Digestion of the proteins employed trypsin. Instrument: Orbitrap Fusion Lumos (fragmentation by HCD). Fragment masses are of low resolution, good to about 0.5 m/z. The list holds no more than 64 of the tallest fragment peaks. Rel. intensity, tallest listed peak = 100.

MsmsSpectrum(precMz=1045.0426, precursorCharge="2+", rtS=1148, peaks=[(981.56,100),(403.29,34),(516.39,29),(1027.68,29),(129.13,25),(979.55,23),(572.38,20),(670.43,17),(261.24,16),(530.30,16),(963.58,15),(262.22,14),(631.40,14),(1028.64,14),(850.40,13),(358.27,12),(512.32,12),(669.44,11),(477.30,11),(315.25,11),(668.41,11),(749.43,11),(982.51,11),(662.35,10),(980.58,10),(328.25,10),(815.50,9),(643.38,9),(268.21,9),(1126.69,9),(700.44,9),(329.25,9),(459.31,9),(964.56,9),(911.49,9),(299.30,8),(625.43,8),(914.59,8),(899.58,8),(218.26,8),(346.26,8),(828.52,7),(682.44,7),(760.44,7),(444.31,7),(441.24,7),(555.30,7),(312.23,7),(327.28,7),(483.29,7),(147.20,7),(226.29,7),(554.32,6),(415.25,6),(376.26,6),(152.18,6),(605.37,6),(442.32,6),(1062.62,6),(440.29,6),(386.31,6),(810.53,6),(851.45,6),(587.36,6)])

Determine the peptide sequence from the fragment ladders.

For precursor m/z 1045.0426 and charge 2+: neutral mass 2088.071 Da.

Start at 19.018 (water plus a proton) and follow the y series from the C-terminus:
y1 147.20: +128.18 = K/Q
y2 261.24: +114.04 = N
y3 376.26: +115.02 = D
y4 477.30: +101.04 = T
y5 605.37: +128.07 = K/Q
y6 662.35: +56.98 = G
y7 749.43: +87.08 = S
y8 850.40: +100.97 = T
y9 963.58: +113.18 = L/I
y10 1062.62: +99.04 = V
The whole peptide (MH+) lies 1026.46 above the last y ion, matching an open gap

Reading the b ions from the N-terminus, with a proton (1.007) as the start:
b 315.25: +314.24 = a gap that could be K/Q + W
b 444.31: +129.06 = E
b 572.38: +128.07 = K/Q
b 700.44: +128.06 = a gap that could be K/Q, or A + G
b 815.50: +115.06 = D
b 914.59: +99.09 = V
b 1027.68: +113.09 = L/I
b 1126.69: +99.01 = V

That gives [gap 314.24]E(K/Q)[gap 128.06]DVLVLTSG(K/Q)TDN(K/Q); these steps do not settle the rest. Each L may be isoleucine.

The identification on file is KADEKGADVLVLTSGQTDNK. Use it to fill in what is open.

314.24 Da is KAD, whose residues add up to 314.159.
128.06 Da is GA, whose residues add up to 128.059.
Peptide mass: 2088.070 Da (calculated).

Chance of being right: 0.99
Peak assignments: 129.13 -> y1-H2O, 147.20 -> y1, 261.24 -> y2, 315.25 -> b3, 358.27 -> y3-H2O, 376.26 -> y3, 444.31 -> b4, 459.31 -> y4-H2O, 477.30 -> y4, 554.32 -> b5-H2O, 555.30 -> b5-NH3, 572.38 -> b5, 587.36 -> y5-H2O, 605.37 -> y5, 662.35 -> y6, 682.44 -> b7-H2O, 700.44 -> b7, 749.43 -> y7, 815.50 -> b8, 850.40 -> y8, 851.45 -> y8 13C, 914.59 -> b9, 963.58 -> y9, 964.56 -> y9 13C, 1027.68 -> b10, 1028.64 -> b10 13C, 1062.62 -> y10, 1126.69 -> b11